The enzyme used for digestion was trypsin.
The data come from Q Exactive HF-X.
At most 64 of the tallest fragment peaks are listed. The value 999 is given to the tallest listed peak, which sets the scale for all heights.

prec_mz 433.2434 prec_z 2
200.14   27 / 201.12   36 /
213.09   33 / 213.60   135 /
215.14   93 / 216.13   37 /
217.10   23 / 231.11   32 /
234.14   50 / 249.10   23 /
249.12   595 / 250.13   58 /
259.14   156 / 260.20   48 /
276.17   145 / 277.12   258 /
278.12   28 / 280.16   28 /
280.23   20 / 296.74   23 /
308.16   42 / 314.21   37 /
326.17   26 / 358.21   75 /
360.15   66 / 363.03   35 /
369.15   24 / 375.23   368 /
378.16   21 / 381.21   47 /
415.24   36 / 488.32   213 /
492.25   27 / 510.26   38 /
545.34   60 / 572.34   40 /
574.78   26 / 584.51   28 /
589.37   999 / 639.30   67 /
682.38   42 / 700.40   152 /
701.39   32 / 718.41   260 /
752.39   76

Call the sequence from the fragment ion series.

The precursor appears at m/z 433.2434 with charge 2+; its neutral mass is 864.472 Da.

Start at 19.018 (water plus a proton) and follow the y series from the C-terminus:
y2 276.17: +257.15 = tentatively E + K, or R + T, order unknown
y3 375.23: +99.06 = V
y4 488.32: +113.09 = L/I
y5 589.37: +101.05 = T
y6 718.41: +129.04 = E
Step from the final y ion to the whole peptide (MH+): 147.07 = F

b ions: N-terminus first, starting mass one proton (1.007):
b2 277.12: +276.11 = tentatively E + F, order unknown
b3 378.16: +101.04 = T

Sequence with mass gaps: FETLV(257.15 Da). L stands for leucine or isoleucine, which have the same mass.

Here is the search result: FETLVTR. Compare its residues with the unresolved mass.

257.15 = TR (calculated 257.149)
Peptide mass: 864.471 Da (calculated).

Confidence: high
What each peak is: 215.14 int TL, 249.12 a2, 259.14 y2-NH3, 276.17 y2, 277.12 b2, 314.21 int TLV, 358.21 y3-NH3, 360.15 b3-H2O, 375.23 y3, 378.16 b3, 488.32 y4, 572.34 y5-NH3, 589.37 y5, 700.40 y6-H2O, 701.39 y6-NH3, 718.41 y6